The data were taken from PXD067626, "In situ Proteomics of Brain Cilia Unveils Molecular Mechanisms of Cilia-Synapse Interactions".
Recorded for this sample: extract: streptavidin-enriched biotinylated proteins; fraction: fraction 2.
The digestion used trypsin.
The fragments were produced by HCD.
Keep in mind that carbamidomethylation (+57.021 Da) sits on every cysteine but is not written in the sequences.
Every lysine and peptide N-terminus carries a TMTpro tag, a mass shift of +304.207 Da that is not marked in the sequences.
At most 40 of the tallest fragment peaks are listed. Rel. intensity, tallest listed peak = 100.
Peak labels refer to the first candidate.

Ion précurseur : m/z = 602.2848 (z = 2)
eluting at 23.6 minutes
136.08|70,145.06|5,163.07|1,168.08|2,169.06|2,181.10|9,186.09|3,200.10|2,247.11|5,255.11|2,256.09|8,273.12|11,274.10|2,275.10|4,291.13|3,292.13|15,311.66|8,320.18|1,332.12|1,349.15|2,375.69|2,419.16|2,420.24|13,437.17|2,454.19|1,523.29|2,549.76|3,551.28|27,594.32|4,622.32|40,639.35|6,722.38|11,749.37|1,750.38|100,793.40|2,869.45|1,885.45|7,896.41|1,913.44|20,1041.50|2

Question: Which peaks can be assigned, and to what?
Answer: 163.07 is y2, 291.13 is y3, 454.19 is y4, 420.24 is b1, 551.28 is b2, 622.32 is b3, 750.38 is b4, 913.44 is b5, 1041.50 is b6, 145.06 is y2-H2O, 273.12 is y3-H2O, 274.10 is y3-NH3, 437.17 is y4-NH3, 896.41 is b5-NH3, 523.29 is a2, 594.32 is a3, 722.38 is a4, 885.45 is a5, 186.09 is internal-QG, 200.10 is internal-AQ, 292.13 is internal-QY, 349.15 is internal-YQG, 136.08 is imm. Y

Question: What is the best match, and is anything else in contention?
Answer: DMAQYQGS [almost certain]

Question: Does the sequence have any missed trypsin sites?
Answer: None were missed.